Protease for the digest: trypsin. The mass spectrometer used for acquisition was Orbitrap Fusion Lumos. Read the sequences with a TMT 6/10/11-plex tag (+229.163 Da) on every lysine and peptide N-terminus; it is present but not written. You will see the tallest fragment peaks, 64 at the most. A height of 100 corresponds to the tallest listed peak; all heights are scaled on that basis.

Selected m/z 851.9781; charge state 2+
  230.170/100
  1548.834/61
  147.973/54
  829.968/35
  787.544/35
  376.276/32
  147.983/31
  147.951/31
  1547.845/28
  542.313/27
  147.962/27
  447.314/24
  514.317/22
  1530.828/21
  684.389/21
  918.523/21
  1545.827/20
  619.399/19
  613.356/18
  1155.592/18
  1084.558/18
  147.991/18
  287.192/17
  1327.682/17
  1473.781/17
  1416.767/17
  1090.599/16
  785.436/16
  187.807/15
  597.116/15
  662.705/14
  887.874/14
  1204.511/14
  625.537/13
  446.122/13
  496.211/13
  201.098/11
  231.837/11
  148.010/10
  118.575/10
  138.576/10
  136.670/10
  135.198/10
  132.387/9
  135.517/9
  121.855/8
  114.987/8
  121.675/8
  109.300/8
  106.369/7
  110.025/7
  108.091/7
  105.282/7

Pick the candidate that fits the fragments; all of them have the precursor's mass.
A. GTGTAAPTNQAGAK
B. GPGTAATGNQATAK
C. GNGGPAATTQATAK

B: GPGTAATGNQATAK. The b and y ion matches total 7 for A, 14 for B and 8 for C.

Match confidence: 99%
Fragment assignments: 230.170 [cleaved tag], 376.276 [y1], 542.313 [b4], 447.314 [y2], 514.317 [a4], 684.389 [b6], 918.523 [y7], 619.399 [y4], 613.356 [b5], 1155.592 [b11], 1084.558 [b10], 287.192 [b1], 1327.682 [b13], 1416.767 [y13], 1090.599 [y9], 785.436 [b7]